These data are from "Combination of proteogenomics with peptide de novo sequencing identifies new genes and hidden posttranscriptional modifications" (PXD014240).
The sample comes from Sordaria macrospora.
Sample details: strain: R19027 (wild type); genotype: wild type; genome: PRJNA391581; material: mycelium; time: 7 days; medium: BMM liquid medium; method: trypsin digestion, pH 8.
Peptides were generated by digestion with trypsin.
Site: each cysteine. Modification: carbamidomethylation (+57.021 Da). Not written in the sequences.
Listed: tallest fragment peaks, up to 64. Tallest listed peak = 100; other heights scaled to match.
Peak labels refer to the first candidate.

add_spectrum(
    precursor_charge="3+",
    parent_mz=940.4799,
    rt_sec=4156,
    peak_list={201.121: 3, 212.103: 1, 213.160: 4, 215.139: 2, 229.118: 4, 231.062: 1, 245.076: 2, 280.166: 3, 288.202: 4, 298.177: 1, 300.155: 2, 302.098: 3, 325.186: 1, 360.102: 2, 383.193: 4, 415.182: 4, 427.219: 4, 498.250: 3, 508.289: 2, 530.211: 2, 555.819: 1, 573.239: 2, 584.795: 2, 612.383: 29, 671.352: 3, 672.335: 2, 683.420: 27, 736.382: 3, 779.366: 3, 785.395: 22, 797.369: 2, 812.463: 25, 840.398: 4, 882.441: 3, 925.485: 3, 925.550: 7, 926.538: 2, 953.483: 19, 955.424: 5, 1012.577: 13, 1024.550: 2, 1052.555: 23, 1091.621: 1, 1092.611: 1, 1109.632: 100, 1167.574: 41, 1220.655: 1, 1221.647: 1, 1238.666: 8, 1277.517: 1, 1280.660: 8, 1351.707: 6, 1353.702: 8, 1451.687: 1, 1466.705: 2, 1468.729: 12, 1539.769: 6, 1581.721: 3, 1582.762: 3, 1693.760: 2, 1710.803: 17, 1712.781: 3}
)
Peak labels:
| m/z | ion |
|---|---|
| 212.103 | internal NP |
| 213.160 | b2 |
| 229.118 | internal DL |
| 231.062 | internal DD |
| 245.076 | internal DE |
| 280.166 | internal PSL-H2O |
| 288.202 | y2 |
| 298.177 | internal PSL |
| 300.155 | internal DLA |
| 302.098 | internal ADD |
| 325.186 | internal PNI |
| 360.102 | internal DDE |
| 383.193 | internal PAVD |
| 415.182 | internal DLAD |
| 427.219 | internal EPSL |
| 508.289 | b5 |
| 612.383 | y5 |
| 671.352 | b6 |
| 683.420 | y6 |
| 785.395 | b7 |
| 812.463 | y7 |
| 882.441 | b8 |
| 925.485 | a9 |
| 925.550 | y8 |
| 953.483 | b9 |
| 1012.577 | y9 |
| 1052.555 | b10 |
| 1091.621 | y10-H2O |
| 1092.611 | y10-NH3 |
| 1109.632 | y10 |
| 1167.574 | b11 |
| 1220.655 | y11-H2O |
| 1221.647 | y11-NH3 |
| 1238.666 | y11 |
| 1280.660 | b12 |
| 1351.707 | b13 |
| 1353.702 | y12 |
| 1451.687 | y13-NH3 |
| 1468.729 | y13 |
| 1539.769 | y14 |
| 1693.760 | b16-NH3 |
| 1710.803 | b16 |
Peptide candidates:
1. IVTGHYNPAVDLADDEPSLEAPNIIR - 99%
Mass error: +1.5 ppm
Cleavages seen: 19 of 25
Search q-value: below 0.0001
Protein match: B30.2/SPRY domain-containing protein (SMACR_07055, A0A8S8ZB98)
Protein positions: 320-345
Precursor neutral mass: 2818.418 Da
Residues the ladder does not order: I1-V2, T3-H5, P22-I24, I25-R26